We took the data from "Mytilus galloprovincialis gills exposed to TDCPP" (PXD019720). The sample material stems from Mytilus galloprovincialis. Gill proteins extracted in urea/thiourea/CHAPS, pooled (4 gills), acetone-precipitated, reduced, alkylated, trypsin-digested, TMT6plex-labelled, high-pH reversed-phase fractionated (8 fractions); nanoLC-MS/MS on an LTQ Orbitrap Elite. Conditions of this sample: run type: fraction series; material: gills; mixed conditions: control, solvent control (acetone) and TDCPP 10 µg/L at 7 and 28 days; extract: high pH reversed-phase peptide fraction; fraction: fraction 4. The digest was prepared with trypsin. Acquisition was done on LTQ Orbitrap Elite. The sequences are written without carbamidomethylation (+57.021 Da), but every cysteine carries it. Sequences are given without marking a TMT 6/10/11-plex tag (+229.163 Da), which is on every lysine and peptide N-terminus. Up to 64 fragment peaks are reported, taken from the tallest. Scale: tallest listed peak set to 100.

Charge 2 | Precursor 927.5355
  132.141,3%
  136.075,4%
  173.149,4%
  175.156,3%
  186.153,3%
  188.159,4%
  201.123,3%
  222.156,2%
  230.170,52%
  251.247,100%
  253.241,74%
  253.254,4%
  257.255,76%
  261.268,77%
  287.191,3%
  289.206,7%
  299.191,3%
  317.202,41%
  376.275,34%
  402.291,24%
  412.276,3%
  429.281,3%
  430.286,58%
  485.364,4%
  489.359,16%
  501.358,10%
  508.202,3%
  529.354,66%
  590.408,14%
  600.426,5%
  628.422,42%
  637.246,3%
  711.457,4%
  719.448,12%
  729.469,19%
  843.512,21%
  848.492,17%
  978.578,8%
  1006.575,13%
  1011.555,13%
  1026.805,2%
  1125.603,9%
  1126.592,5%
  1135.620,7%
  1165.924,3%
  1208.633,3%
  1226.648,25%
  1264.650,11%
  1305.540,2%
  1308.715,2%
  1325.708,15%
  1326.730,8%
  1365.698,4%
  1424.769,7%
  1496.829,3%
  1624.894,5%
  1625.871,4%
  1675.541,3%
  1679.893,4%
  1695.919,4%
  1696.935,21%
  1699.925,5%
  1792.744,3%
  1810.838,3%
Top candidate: SIVVTNYEETIK (prob. 99%)
Modified residues: only the fixed ones
Intensity explained: 56%
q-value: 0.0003
Organism: Mytilus galloprovincialis
Order taken from the database: none
Assignments:
136.075	imm. Y
201.123	internal-VT
230.170	whole tag
289.206	a1
317.202	b1
376.275	y1
402.291	a2
412.276	b2-H2O
430.286	b2
489.359	y2
501.358	a3
508.202	internal-TNYE
529.354	b3
590.408	y3
600.426	a4
628.422	b4
711.457	b5-H2O
719.448	y4
729.469	b5
843.512	b6
848.492	y5
978.578	a7
1006.575	b7
1011.555	y6
1125.603	y7
1135.620	b8
1208.633	y8-H2O
1226.648	y8
1264.650	b9
1325.708	y9
1365.698	b10
1424.769	y10